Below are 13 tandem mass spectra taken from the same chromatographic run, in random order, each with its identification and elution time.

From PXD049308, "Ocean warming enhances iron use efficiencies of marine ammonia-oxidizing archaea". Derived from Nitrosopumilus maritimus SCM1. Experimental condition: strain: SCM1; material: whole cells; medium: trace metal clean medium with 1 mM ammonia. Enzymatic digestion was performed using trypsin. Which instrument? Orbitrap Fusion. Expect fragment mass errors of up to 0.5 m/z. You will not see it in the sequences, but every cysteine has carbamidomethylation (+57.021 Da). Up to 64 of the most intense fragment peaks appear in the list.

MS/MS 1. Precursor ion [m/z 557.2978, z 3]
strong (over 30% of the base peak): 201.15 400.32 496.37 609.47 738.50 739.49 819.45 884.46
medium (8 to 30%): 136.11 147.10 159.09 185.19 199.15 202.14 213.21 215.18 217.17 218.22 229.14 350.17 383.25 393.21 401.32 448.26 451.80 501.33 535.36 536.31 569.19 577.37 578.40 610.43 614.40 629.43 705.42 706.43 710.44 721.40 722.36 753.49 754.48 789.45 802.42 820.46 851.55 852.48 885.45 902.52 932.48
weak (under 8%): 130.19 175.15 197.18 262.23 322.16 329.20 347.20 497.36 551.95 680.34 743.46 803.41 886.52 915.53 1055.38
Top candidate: RPELLEINQETEAK
Probability correct: 0.99
Assigned peaks: y1-NH3 = 130.19, y1 = 147.10, y2-NH3 = 201.15, y2 = 218.22, y3-H2O = 329.20, y3 = 347.20, b3 = 383.25, y4 = 448.26, b4 = 496.37, b4 iso1 = 497.36, y5 = 577.37, y5 iso1 = 578.40, b5 = 609.47, b5 iso1 = 610.43, y6 = 705.42, y6 iso1 = 706.43, a6 = 710.44, b6 = 738.50, b6 iso1 = 739.49, b13-H2O++ = 753.49, y7-NH3 = 802.42, y7-NH3 iso1 = 803.41, y7 = 819.45, y7 iso1 = 820.46, b7 = 851.55, b7 iso1 = 852.48, y8-NH3 = 915.53, y8 = 932.48
Elution time: 19.0 minutes

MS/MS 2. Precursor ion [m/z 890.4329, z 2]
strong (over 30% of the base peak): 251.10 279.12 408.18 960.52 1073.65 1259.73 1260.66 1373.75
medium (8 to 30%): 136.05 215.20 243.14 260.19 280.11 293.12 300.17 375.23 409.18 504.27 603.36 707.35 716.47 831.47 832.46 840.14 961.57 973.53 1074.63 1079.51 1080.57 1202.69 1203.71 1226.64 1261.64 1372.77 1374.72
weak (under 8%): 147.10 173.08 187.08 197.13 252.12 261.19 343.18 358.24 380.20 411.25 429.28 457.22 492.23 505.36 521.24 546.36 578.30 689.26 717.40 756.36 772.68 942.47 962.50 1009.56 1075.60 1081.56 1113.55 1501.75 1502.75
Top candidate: DYEIGEIEDLVEDLK
Probability correct: 0.99
Assigned peaks: immonium Y = 136.05, y1 = 147.10, y2-NH3 = 243.14, a2 = 251.10, y2 = 260.19, b2 = 279.12, y3-NH3 = 358.24, y3 = 375.23, a3 = 380.20, b3 = 408.18, b3 iso1 = 409.18, y4 = 504.27, y4 iso1 = 505.36, b4 = 521.24, b5 = 578.30, y5 = 603.36, b6-H2O = 689.26, b6 = 707.35, y6 = 716.47, y6 iso1 = 717.40, y7 = 831.47, y7 iso1 = 832.46, y8-H2O = 942.47, y8 = 960.52, y8 iso1 = 961.57, y9 = 1073.65, y9 iso1 = 1074.63, y10 = 1202.69, y10 iso1 = 1203.71, y11 = 1259.73, y11 iso1 = 1260.66, y12 = 1372.77, y13 = 1501.75
Elution time: 56.8 minutes

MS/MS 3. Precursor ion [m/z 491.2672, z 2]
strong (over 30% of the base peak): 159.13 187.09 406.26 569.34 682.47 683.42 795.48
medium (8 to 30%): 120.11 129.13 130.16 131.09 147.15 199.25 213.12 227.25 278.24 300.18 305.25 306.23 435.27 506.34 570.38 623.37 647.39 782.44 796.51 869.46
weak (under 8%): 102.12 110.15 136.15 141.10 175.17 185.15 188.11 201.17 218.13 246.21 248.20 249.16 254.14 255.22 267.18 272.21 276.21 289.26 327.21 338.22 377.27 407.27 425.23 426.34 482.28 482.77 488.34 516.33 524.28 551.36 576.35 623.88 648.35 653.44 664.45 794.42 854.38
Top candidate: DAILYTGTK
Probability correct: 0.99
Assigned peaks: y1-H2O = 129.13, immonium Y = 136.15, y1 = 147.15, a2 = 159.13, b2 = 187.09, y2 = 248.20, a3 = 272.21, b3 = 300.18, y3 = 305.25, y4 = 406.26, y4 iso1 = 407.27, p-H2O++ = 482.28, y5-H2O = 551.36, y5 = 569.34, y5 iso1 = 570.38, b5 = 576.35, y6-H2O = 664.45, y6 = 682.47, y6 iso1 = 683.42, y7 = 795.48, y7 iso1 = 796.51
Elution time: 13.7 minutes

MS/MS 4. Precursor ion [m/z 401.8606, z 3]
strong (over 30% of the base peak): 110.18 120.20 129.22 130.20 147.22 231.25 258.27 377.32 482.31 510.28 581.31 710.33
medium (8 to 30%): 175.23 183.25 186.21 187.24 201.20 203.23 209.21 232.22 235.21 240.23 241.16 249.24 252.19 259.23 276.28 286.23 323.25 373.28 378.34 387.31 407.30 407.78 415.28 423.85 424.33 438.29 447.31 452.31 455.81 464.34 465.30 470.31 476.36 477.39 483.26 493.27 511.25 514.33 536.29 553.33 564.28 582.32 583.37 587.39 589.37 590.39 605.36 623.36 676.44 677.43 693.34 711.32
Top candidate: EFNHAEVTEK
Probability correct: 0.99
Assigned peaks: immonium H = 110.18, immonium F = 120.20, y1-H2O = 129.22, y1 = 147.22, a2 = 249.24, y2-H2O = 258.27, y2 = 276.28, b3-H2O = 373.28, y3 = 377.32, y3 iso1 = 378.34, y7++ = 407.30, y8++ = 464.34, y4 = 476.36, y4 iso1 = 477.39, b4-H2O = 510.28, b5-H2O = 581.31, b5-H2O iso1 = 582.32, y5 = 605.36, y6 = 676.44, y6 iso1 = 677.43, b6-H2O = 710.33, b6-H2O iso1 = 711.32
Elution time: 5.6 minutes

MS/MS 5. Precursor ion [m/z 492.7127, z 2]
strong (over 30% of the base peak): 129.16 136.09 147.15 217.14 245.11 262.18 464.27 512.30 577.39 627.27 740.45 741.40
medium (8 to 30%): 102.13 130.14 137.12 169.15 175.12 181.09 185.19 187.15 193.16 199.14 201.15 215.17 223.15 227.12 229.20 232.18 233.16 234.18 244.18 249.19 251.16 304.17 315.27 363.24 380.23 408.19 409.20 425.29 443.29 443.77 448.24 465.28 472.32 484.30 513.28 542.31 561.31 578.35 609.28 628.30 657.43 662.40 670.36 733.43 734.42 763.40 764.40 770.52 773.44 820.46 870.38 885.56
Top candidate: EDLDSYDK
Probability correct: 0.99
Assigned peaks: a1 = 102.13, y1-H2O = 129.16, immonium Y = 136.09, y1 = 147.15, a2 = 217.14, b2-H2O = 227.12, y2-H2O = 244.18, b2 = 245.11, y2 = 262.18, y3-NH3 = 408.19, y3 = 425.29, y4 = 512.30, y4 iso1 = 513.28, b5-H2O = 542.31, y5-H2O = 609.28, y5 = 627.27, y5 iso1 = 628.30, y6 = 740.45, y6 iso1 = 741.40
Elution time: 8.2 minutes

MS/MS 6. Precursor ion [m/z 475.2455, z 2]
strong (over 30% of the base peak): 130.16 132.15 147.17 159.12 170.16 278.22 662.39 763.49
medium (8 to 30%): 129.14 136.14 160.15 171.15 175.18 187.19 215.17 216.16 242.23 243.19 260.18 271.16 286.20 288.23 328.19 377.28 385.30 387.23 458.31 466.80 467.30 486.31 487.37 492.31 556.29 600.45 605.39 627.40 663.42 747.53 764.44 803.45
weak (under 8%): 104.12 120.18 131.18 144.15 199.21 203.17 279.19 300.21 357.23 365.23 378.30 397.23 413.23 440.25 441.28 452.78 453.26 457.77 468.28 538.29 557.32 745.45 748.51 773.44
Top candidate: WTGIDVMK
Probability correct: 0.99
Assigned peaks: immonium M = 104.12, y1-H2O = 129.14, y1-NH3 = 130.16, y1 = 147.17, a2 or y2-H2O = 260.18, y2 = 278.22, b2 = 288.23, y3 = 377.28, y3 iso1 = 378.30, b4-H2O = 440.25, b4-NH3 = 441.28, b4 = 458.31, y4 = 492.31, y5 = 605.39, y6 = 662.39, y6 iso1 = 663.42, y7-H2O = 745.45, y7 = 763.49, y7 iso1 = 764.44, b7 = 803.45
Elution time: 25.2 minutes

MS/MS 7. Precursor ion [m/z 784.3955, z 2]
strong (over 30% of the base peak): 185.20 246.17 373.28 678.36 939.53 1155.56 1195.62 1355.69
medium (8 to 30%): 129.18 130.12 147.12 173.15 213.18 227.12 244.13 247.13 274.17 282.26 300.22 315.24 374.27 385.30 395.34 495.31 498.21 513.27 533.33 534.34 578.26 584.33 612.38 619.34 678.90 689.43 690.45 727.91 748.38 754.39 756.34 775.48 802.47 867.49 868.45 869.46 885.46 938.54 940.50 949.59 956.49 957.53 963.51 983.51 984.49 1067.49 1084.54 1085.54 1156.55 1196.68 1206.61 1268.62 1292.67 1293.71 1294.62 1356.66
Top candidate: IVSIAQAHEMDPEK
Probability correct: 0.99
Assigned peaks: y1-H2O = 129.18, y1-NH3 = 130.12, y1 = 147.12, a2 = 185.20, b2 = 213.18, b3-H2O = 282.26, b3 = 300.22, y3 = 373.28, y3 iso1 = 374.27, a4 = 385.30, b4-H2O = 395.34, b6 = 612.38, y5 = 619.34, y12++ = 678.36, y13++ = 727.91, y6 = 748.38, p-H2O++ = 775.48, b8-H2O = 802.47, y7-NH3 = 868.45, y7-NH3 iso1 = 869.46, y7 = 885.46, b9 = 949.59, y8 = 956.49, y8 iso1 = 957.53, y9-NH3 = 1067.49, y9 = 1084.54, y9 iso1 = 1085.54, y10 = 1155.56, y10 iso1 = 1156.55, b11 = 1195.62, b11 iso1 = 1196.68, y11 = 1268.62, b12 = 1292.67, y12 = 1355.69, y12 iso1 = 1356.66
Elution time: 15.7 minutes

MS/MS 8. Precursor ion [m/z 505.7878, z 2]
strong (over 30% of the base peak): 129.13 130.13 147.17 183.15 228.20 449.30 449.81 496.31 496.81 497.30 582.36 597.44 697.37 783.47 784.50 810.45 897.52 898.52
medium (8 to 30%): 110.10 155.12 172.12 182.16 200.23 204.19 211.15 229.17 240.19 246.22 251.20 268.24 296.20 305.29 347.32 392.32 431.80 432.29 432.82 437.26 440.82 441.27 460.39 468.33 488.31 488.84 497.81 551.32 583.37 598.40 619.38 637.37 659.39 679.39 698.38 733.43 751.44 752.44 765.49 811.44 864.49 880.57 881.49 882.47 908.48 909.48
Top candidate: INGEHLTVK
Probability correct: 0.99
Assigned peaks: immonium H = 110.10, y1-H2O = 129.13, y1 = 147.17, a2 = 200.23, b2-NH3 = 211.15, b2 = 228.20, y2 = 246.22, b3-NH3 = 268.24, y3 = 347.32, y7++ = 392.32, y8++ = 449.30, y4 = 460.39, p-H2O++ = 496.31, b5 = 551.32, y5 = 597.44, y5 iso1 = 598.40, b7 = 765.49, y7 = 783.47, y7 iso1 = 784.50, b8 = 864.49, y8 = 897.52, y8 iso1 = 898.52
Elution time: 6.6 minutes

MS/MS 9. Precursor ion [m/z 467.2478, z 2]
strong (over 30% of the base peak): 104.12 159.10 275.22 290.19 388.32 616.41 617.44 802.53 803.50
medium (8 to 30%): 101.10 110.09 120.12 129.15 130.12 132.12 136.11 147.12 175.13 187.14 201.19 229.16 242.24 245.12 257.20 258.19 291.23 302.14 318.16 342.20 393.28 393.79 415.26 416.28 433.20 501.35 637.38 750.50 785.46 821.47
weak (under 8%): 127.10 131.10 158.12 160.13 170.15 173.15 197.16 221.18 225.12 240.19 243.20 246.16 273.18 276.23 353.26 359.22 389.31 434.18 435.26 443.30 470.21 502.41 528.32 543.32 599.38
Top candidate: MWDILQK
Probability correct: 0.99
Assigned peaks: y1-H2O = 129.15, y1 = 147.12, immonium W = 159.10, y2-H2O = 257.20, y2-NH3 = 258.19, y2 = 275.22, a2 = 290.19, b2 = 318.16, y3 = 388.32, y3 iso1 = 389.31, b3-H2O = 415.26, b3 = 433.20, b3 iso1 = 434.18, y4 = 501.35, y4 iso1 = 502.41, b4-H2O = 528.32, y5-NH3 = 599.38, y5 = 616.41, y5 iso1 = 617.44, y6-NH3 = 785.46, y6 = 802.53, y6 iso1 = 803.50
Elution time: 31.3 minutes

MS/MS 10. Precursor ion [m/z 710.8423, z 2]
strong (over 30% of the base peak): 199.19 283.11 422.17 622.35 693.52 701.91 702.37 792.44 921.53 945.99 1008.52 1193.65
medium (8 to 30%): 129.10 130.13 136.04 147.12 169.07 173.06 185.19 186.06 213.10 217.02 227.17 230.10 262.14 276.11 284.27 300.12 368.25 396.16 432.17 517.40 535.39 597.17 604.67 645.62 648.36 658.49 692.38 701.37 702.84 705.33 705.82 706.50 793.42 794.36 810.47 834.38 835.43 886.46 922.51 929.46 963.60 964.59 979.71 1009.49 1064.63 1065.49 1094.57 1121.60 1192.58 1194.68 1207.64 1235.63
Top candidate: QGNLSEGLSICDK
Probability correct: 0.98
Assigned peaks: y1-H2O = 129.10, y1 = 147.12, b2-NH3 = 169.07, b2 = 186.06, y2 = 262.14, b3-NH3 = 283.11, b3 = 300.12, y6++ = 368.25, b4-NH3 = 396.16, y3 = 422.17, y4 = 535.39, y5 = 622.35, p-H2O++ = 701.91, y7 = 792.44, y7 iso1 = 793.42, b9 = 886.46, y8 = 921.53, y8 iso1 = 922.51, y9 = 1008.52, y9 iso1 = 1009.49, y10 = 1121.60, y11 = 1235.63
Elution time: 19.1 minutes

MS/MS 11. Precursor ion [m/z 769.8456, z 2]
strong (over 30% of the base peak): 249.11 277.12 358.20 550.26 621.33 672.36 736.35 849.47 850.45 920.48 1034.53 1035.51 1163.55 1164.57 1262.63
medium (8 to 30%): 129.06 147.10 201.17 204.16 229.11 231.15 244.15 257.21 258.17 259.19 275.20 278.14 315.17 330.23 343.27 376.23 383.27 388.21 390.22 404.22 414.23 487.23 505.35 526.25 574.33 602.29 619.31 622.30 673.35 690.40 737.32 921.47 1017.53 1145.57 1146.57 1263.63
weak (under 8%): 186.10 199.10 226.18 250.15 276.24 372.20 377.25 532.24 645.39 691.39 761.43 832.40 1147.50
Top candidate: EFVENALDACDQK
Probability correct: 0.99
Assigned peaks: y1-H2O = 129.06, y1 = 147.10, a2 = 249.11, y2-H2O = 257.21, y2-NH3 = 258.17, b2-H2O = 259.19, y2 = 275.20, b2 = 277.12, b3-H2O = 358.20, y3-H2O = 372.20, b3 = 376.23, b3 iso1 = 377.25, y3 = 390.22, b4-H2O = 487.23, b4 = 505.35, y4-H2O = 532.24, y4 = 550.26, b5-NH3 = 602.29, b5 = 619.31, y5 = 621.33, y5 iso1 = 622.30, b6-H2O = 672.36, b6 = 690.40, b6 iso1 = 691.39, y6 = 736.35, y6 iso1 = 737.32, y7-NH3 = 832.40, y7 = 849.47, y7 iso1 = 850.45, y8 = 920.48, y8 iso1 = 921.47, y9-NH3 = 1017.53, y9 = 1034.53, y9 iso1 = 1035.51, y10-H2O = 1145.57, y10-NH3 = 1146.57, y10-NH3 iso1 = 1147.50, y10 = 1163.55, y10 iso1 = 1164.57, y11 = 1262.63, y11 iso1 = 1263.63
Elution time: 20.6 minutes

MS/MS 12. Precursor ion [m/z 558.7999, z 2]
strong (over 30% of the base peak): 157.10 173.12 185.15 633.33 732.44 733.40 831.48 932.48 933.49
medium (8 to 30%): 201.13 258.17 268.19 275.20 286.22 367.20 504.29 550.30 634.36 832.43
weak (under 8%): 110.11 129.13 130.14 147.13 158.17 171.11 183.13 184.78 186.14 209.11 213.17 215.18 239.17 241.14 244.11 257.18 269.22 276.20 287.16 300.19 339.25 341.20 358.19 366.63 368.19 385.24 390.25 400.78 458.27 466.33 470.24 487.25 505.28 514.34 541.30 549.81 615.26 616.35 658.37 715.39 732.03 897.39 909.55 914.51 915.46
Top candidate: AITVVENDQK
Probability correct: 0.99
Assigned peaks: y1-H2O = 129.13, y1 = 147.13, a2 = 157.10, b2 = 185.15, y2-H2O = 257.18, a3 or y2-NH3 = 258.17, b3-H2O = 268.19, y2 = 275.20, b3 = 286.22, b4 = 385.24, y3 = 390.25, b5-H2O = 466.33, y4-NH3 = 487.25, y4 = 504.29, y4 iso1 = 505.28, y5-H2O = 615.26, y5 = 633.33, y5 iso1 = 634.36, y6-NH3 = 715.39, y6 = 732.44, y6 iso1 = 733.40, y7 = 831.48, y7 iso1 = 832.43, y8-H2O = 914.51, y8-NH3 = 915.46, y8 = 932.48, y8 iso1 = 933.49
Elution time: 8.0 minutes

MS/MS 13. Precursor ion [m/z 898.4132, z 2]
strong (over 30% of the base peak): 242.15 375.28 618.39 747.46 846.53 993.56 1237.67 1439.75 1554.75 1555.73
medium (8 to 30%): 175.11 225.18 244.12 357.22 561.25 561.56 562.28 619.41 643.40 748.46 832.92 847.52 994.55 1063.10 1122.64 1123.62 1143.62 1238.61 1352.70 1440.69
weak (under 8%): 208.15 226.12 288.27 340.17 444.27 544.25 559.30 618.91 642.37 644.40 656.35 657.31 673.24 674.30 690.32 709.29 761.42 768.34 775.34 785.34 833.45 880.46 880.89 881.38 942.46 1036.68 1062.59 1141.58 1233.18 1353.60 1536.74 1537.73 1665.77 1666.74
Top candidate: LQDSDDEFVEGWSIR
Probability correct: 0.99
Assigned peaks: y1 = 175.11, b2-NH3 = 225.18, b2 = 242.15, y2 = 288.27, b3-NH3 = 340.17, b3 = 357.22, y3 = 375.28, b4 = 444.27, b5 = 559.30, y4 = 561.25, y5 = 618.39, b6-H2O = 656.35, b6 = 674.30, y6 = 747.46, y6 iso1 = 748.46, a7 = 775.34, b7-H2O = 785.34, y14-H2O++ = 832.92, y7 = 846.53, y7 iso1 = 847.52, y8 = 993.56, y8 iso1 = 994.55, y9 = 1122.64, y9 iso1 = 1123.62, y10 = 1237.67, y10 iso1 = 1238.61, y11 = 1352.70, y11 iso1 = 1353.60, y12 = 1439.75, y12 iso1 = 1440.69, y13-H2O = 1536.74, y13-NH3 = 1537.73, y13 = 1554.75, y13 iso1 = 1555.73, y14-NH3 = 1665.77, y14-NH3 iso1 = 1666.74
Elution time: 36.1 minutes